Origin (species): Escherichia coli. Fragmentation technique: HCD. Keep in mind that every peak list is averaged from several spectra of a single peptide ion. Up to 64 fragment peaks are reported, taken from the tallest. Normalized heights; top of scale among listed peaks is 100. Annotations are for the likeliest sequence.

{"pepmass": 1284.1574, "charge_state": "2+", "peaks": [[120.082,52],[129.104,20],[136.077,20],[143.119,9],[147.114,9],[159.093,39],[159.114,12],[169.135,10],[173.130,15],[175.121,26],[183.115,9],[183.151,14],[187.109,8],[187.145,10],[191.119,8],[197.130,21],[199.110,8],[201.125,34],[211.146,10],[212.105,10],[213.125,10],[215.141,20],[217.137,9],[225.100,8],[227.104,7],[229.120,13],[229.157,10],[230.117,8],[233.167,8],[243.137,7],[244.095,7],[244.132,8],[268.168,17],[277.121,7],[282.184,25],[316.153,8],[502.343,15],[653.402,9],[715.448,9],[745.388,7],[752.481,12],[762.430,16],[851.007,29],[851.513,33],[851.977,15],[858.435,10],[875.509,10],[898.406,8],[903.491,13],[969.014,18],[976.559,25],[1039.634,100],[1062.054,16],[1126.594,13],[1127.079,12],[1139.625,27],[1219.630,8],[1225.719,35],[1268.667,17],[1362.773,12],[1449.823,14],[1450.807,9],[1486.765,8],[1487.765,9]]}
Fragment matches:
immonium W: 159.093
a2: 173.130
y1: 175.121
b2-H2O: 183.115
b2: 201.125
b3-H2O: 282.184
internal SVE: 316.153
y4: 502.343
y6: 715.448
y15 2+: 903.491
y9: 1039.634
y10: 1225.719
y11: 1362.773
y12: 1449.823
y12 iso1: 1450.807
Possible peptides:
* LSVEWM[Oxidation]NELSHWPNLNVLLTR - toss-up, 60%
* LSVEW[Oxidation]MNELSHWPNLNVLLTR - long shot, 25%